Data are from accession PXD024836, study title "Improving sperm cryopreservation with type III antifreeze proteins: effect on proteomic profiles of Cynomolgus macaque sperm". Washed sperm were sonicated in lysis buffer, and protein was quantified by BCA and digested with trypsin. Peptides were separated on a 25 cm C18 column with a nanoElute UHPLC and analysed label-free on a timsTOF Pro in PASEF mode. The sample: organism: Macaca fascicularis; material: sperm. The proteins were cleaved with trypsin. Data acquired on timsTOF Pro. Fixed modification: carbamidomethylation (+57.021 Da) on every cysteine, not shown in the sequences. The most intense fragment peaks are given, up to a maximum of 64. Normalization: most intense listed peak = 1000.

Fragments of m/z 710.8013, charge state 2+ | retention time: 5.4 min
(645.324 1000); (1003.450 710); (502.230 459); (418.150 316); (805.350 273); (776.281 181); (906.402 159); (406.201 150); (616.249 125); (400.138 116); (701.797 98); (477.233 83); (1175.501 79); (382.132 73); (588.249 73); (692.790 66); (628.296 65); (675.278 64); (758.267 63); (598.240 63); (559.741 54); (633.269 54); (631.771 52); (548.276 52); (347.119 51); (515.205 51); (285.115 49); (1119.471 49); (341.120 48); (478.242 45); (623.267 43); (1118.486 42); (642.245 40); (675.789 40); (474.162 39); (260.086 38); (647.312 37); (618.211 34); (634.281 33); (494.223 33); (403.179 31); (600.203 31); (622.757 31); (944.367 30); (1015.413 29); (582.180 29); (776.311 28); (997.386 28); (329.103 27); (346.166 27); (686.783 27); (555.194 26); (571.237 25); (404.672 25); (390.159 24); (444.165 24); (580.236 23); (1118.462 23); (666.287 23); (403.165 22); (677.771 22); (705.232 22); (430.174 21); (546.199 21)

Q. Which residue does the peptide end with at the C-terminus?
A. Arginine [R].

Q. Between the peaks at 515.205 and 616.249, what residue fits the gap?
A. Gap: 101.044 | Match: threonine (T) | Residue mass: 101.048

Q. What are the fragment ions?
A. int SGD 260.086; b4-H2O 285.115; int SSGD 347.119; a5 390.159; b5-H2O 400.138; y8^2 403.179; y4 406.201; b5 418.150; int TCPA 430.174; int DPTC 474.162; y5 477.233; y10^2 502.230; b6 515.205; y6 548.276; y11^2 559.741; y12^2 588.249; b7-H2O 598.240; b7 616.249; y13-H2O^2 622.757; y13-NH3^2 623.267; y7-NH3 628.296; y13^2 631.771; y7 645.324; y14-H2O^2 666.287; y14^2 675.278; p-H2O^2 701.797; b8-H2O 758.267; b8 776.281; y8 805.350; y9 906.402; b10 944.367; b11-H2O 997.386; y10 1003.450; b11 1015.413; y11 1118.486; y12 1175.501

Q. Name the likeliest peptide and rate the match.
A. ASSGDPTCPAAGSSR
Assignment confidence: 0.99

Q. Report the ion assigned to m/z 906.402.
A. The peak at m/z 906.402 belongs to y9, i.e. the last 9 residues (TCPAAGSSR), charge 1+.

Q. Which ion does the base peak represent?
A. m/z: 645.324 | Ion: y7 | Description: the last 7 residues (PAAGSSR), charge 1+

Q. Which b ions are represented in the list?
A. b5, b6, b7, b8, b10 and b11.